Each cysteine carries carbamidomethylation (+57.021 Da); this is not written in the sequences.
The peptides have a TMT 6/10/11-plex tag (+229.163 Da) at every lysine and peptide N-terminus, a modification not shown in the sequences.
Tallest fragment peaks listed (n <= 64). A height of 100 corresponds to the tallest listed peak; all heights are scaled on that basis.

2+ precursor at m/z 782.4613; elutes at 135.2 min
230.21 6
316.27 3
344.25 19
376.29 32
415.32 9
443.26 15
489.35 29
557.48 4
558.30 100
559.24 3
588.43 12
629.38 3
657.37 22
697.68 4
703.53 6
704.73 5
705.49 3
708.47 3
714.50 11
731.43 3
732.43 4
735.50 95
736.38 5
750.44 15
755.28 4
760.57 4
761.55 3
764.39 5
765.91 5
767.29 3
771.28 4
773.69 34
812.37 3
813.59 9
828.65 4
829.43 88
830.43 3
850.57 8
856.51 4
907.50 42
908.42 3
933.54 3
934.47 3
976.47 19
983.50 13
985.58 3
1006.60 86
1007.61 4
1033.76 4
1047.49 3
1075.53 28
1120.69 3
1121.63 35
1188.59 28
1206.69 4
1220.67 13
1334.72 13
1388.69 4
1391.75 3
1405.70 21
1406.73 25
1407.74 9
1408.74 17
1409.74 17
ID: NVDVGDFVLK [confident]
Modifications: only the fixed ones
Chemical formula: C66[13C]8H120N14[15N]2O20
Error: +0.4 ppm
Explained intensity: 76%
Bonds covered: 9 of 9
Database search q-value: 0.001
Protein match: Phosphatidylinositol 4-phosphate 3-kinase C2 domain-containing subunit beta (PIK3C2B, O00750)
Location: 418-427
Precursor neutral mass: 1562.908 Da
Residues whose order the peaks leave open: none
Peak identities:
316.27,a1
344.25,b1
376.29,y1
415.32,a2
443.26,b2
489.35,y2
558.30,b3
559.24,b3 isotope
588.43,y3
629.38,a4
657.37,b4
714.50,b5
735.50,y4
736.38,y4 isotope
773.69,prec-H2O 2+
812.37,b6-NH3
829.43,b6
830.43,b6 isotope
850.57,y5
907.50,y6
908.42,y6 isotope
976.47,b7
1006.60,y7
1007.61,y7 isotope
1047.49,a8
1075.53,b8
1121.63,y8
1188.59,b9
1220.67,y9

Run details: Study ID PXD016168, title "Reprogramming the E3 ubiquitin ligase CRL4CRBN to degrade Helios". This one is from Homo sapiens. Recorded for this sample: run type: fraction series; strain: Jurkat; material: cells; health: T-cell acute lymphoblastic leukemia cell line; time: 4 hours; tmt channels: vehicle (DMSO) x3, ALV1 1 µM, ALV2 1 µM; fraction: 3. Enzymatic digestion was performed using trypsin. Which instrument and fragmentation? Orbitrap Fusion Lumos and CID. MS2 resolution: low (0.5 m/z tolerance).